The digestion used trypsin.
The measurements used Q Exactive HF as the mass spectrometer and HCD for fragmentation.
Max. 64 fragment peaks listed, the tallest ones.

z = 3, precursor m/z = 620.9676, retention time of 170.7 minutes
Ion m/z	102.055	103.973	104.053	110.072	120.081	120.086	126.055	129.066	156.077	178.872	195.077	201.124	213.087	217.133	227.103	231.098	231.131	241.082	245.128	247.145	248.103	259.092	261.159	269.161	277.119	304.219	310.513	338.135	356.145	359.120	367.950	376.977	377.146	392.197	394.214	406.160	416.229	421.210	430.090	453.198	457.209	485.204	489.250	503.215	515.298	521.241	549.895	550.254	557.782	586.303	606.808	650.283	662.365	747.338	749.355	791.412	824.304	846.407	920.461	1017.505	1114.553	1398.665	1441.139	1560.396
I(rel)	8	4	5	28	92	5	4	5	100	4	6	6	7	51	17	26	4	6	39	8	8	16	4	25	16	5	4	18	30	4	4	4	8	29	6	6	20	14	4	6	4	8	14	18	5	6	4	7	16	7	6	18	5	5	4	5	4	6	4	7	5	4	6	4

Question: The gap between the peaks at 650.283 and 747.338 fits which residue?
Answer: Measured gap 97.055 versus residue mass 97.053: a match to proline (P).

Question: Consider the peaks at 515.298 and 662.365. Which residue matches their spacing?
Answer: They sit 147.067 apart, and that matches phenylalanine (F) (residue mass 147.068).

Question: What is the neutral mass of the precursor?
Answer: The neutral mass is 1859.881 Da, from (m/z − 1.00728) × 3.

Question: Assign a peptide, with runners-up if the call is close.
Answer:
1. EEPFFPPPEEFVFIH (almost certain, 99%)

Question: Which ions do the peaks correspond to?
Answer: {"102.055": "a1", "110.072": "immonium H", "120.081": "immonium F", "156.077": "y1", "217.133": "internal PF-CO", "227.103": "internal EP", "231.098": "a2", "241.082": "b2-H2O", "245.128": "internal PF", "247.145": "internal FV", "259.092": "b2", "261.159": "internal FI", "269.161": "y2", "277.119": "internal EF", "338.135": "b3-H2O", "356.145": "b3", "392.197": "internal PFF", "394.214": "internal FVF", "406.160": "internal EEF", "416.229": "y3", "421.210": "internal PPPE", "453.198": "internal PPEE", "485.204": "b4-H2O", "489.250": "internal PFFP", "503.215": "b4", "515.298": "y4", "521.241": "internal EPFF", "550.254": "internal PPPEE", "557.782": "y9++", "586.303": "internal PFFPP", "650.283": "b5", "662.365": "y5", "747.338": "b6", "749.355": "internal PEEFVF", "791.412": "y6", "920.461": "y7", "1017.505": "y8", "1114.553": "y9"}

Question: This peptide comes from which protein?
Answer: Heterogeneous nuclear ribonucleoprotein U-like protein 2 (HNRNPUL2, Q1KMD3), residues 418 to 432.

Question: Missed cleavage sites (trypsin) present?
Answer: Missed cleavages: none.

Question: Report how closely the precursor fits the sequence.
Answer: m/z (calc) = 620.9663; error = +2.1 ppm.